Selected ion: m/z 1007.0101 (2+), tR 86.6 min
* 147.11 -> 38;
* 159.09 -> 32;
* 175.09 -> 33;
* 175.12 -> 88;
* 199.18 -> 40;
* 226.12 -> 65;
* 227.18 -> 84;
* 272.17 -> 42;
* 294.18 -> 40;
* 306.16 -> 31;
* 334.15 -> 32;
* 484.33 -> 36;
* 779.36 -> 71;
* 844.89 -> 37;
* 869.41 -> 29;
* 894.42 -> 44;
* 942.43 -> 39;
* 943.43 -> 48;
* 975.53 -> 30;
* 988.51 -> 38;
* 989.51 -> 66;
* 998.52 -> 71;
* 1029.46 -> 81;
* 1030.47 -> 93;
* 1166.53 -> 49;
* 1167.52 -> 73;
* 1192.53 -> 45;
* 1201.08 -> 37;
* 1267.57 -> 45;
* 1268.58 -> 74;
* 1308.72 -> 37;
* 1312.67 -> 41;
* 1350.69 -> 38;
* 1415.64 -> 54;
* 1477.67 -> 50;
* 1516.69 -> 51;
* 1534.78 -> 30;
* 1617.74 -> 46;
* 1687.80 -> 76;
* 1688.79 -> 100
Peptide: LLVATTFTHSYPFC[+71.0371]WR
Chance of being right: 0.70
Next best: another sequence or form (0.30)
Precursor neutral mass: 2012.006 Da
Annotated peaks: 159.09 -> imm. W; 175.12 -> y1; 199.18 -> a2; 227.18 -> b2; 779.36 -> y5; 942.43 -> y6; 1029.46 -> y7; 1030.47 -> y7 M+1; 1166.53 -> y8; 1267.57 -> y9

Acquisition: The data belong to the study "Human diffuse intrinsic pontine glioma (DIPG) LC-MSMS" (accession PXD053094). Species sampled: Homo sapiens. The digestion used trypsin. Acquired on Q Exactive HF with HCD.